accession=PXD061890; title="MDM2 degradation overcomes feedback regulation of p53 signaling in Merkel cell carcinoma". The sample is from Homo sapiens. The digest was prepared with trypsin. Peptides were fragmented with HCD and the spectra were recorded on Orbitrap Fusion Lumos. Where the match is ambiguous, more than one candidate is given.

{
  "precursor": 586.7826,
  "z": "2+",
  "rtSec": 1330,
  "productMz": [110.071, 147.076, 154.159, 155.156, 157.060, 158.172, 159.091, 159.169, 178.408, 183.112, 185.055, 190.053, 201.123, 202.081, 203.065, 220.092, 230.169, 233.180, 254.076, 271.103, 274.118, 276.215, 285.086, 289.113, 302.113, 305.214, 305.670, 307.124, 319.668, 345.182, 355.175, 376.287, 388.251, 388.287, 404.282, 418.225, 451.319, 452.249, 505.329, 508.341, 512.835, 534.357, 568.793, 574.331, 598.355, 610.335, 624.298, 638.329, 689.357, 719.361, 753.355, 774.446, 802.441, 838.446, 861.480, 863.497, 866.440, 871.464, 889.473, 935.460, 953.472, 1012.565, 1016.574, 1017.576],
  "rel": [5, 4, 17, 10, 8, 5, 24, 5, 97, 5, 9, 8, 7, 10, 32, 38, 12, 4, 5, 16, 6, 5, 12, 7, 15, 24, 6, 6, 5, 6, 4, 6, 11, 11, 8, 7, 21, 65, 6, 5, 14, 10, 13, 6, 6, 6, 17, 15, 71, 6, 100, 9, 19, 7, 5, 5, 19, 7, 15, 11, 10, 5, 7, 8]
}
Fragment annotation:
159.091  imm W
202.081  y2-H2O
203.065  y2-NH3
220.092  y2
289.113  y3-H2O
305.214  tag ion
307.124  y3
452.249  b1
574.331  b2-CH4SO
610.335  a2
638.329  b2
689.357  b3-CH4SO
753.355  b3
802.441  b4-CH4SO
838.446  a4
866.440  b4
889.473  b5-CH4SO
935.460  b5-H2O
953.472  b5
Best match: (tmtpro)-M(ox)WDLSSN - very strong, 98%
Theoretical neutral mass: 1171.5504 Da
Explained intensity: 51%
Cleavages seen: 5 of 6
Order taken from the database: S6-N7